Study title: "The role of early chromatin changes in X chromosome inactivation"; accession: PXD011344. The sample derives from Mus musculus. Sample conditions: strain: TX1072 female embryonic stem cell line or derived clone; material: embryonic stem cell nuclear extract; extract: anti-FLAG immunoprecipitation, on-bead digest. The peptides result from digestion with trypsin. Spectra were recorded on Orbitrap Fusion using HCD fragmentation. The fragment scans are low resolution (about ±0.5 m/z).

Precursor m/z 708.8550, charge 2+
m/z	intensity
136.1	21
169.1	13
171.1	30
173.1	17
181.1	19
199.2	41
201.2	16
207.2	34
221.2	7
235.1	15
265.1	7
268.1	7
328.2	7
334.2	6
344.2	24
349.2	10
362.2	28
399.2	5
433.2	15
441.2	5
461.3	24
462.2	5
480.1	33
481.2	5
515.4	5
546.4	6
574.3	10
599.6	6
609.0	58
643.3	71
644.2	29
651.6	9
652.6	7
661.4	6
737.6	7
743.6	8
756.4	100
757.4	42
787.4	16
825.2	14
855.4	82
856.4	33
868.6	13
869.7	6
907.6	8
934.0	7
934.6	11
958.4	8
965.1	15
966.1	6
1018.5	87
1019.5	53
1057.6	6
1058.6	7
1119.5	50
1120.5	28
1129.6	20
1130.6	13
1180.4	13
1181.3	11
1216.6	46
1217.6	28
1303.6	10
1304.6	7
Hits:
1. LSPTYVLYMACR, 0.99
Molecular formula: C64H101N15O17S2; Precursor error: +0.9 ppm; Bond coverage: 9 of 11; Organism: Mus musculus; Measured neutral mass: 1415.695 Da
Explained peaks:
136.1	21	Imm-Y
169.1	13	?
171.1	30	?
173.1	17	a2+
181.1	19	?
199.2	41	?
201.2	16	b2+
207.2	34	?
221.2	7	?
235.1	15	?
265.1	7	?
268.1	7	?
328.2	7	?
334.2	6	?
344.2	24	?
349.2	10	y3+
362.2	28	?
399.2	5	b4+
433.2	15	?
441.2	5	?
461.3	24	?
462.2	5	?
480.1	33	y4+
481.2	5	y4+ iso1
515.4	5	?
546.4	6	?
574.3	10	?
599.6	6	?
609.0	58	y10++
643.3	71	y5+
644.2	29	y5+ iso1
651.6	9	?
652.6	7	?
661.4	6	b6+
737.6	7	?
743.6	8	?
756.4	100	y6+
757.4	42	y6+ iso1
787.4	16	?
825.2	14	?
855.4	82	y7+
856.4	33	y7+ iso1
868.6	13	?
869.7	6	?
907.6	8	?
934.0	7	?
934.6	11	?
958.4	8	?
965.1	15	?
966.1	6	?
1018.5	87	y8+
1019.5	53	y8+ iso1
1057.6	6	?
1058.6	7	?
1119.5	50	y9+
1120.5	28	y9+ iso1
1129.6	20	?
1130.6	13	?
1180.4	13	?
1181.3	11	?
1216.6	46	y10+
1217.6	28	y10+ iso1
1303.6	10	y11+
1304.6	7	y11+ iso1